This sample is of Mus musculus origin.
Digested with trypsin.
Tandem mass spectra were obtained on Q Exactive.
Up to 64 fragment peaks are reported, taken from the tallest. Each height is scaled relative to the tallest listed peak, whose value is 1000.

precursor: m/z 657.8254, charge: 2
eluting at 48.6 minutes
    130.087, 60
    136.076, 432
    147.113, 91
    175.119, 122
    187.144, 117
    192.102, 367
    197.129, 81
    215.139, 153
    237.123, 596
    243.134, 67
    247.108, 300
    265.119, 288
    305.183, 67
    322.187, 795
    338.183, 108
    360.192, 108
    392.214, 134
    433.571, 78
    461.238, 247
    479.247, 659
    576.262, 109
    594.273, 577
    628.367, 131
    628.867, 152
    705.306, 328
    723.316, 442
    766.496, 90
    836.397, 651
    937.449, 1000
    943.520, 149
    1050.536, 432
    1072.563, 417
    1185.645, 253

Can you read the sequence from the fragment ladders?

Neutral precursor mass: 1313.636 Da, from m/z 657.8254 at charge 2+.

y series, read from the C-terminus, beginning at water plus a proton (19.018):
y1 147.113: +128.095 = K
y3 305.183: +158.070 = possibly A + S, or G + T
y4 392.214: +87.031 = S
y6 594.273: +202.059 = possibly A + M, or D + S
y7 723.316: +129.043 = E
y9 937.449: +214.133 = possibly L/I + T
y10 1050.536: +113.087 = L/I
Going from the last y ion to the whole peptide (MH+): 264.11 = possibly T + Y

b series, read from the N-terminus, beginning at a proton (1.007):
b2 265.119: +264.112 = possibly T + Y
b4 479.247: +214.128 = possibly L/I + T
b 836.397: +357.150 = an unresolved gap

Across the two ladders, b 479.247 to the complement of y 937.449: 101.05 = T
Across the two ladders, b 479.247 to the complement of y 723.316: 113.09 = L/I
Across the two ladders, b 836.397 to the complement of y 594.273: 115.02 = maybe D
Across the two ladders, b 836.397 to the complement of y 392.214: 87.04 = S

The steps fix <gap 264.112>LTLE<gap 115.02>SS<gap 158.070>K, where a mass stands for residues that they leave open. Read L as L or I.

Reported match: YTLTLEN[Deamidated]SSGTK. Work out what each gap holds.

264.112: YT, 264.111 by calculation
115.02: N[Deamidated], 115.027 by calculation
158.070: GT, 158.069 by calculation
Calculated mass 1313.635 Da; observed 1313.636 Da.

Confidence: 98%
Matched peaks: y9+ 937.449, b4+ 479.247, b7+ 836.397, a2+ 237.123, y6+ 594.273, y7+ 723.316, Y immonium 136.076, y10+ 1050.536, y7-H2O+ 705.306, b2-H2O+ 247.108, b2+ 265.119, b4-H2O+ 461.238, internal TL 215.139, y4+ 392.214, internal TL-CO 187.144, y6-H2O+ 576.262, b3-H2O+ 360.192, y1+ 147.113, internal TL-H2O 197.129, y3+ 305.183, internal LE 243.134, y1-NH3+ 130.087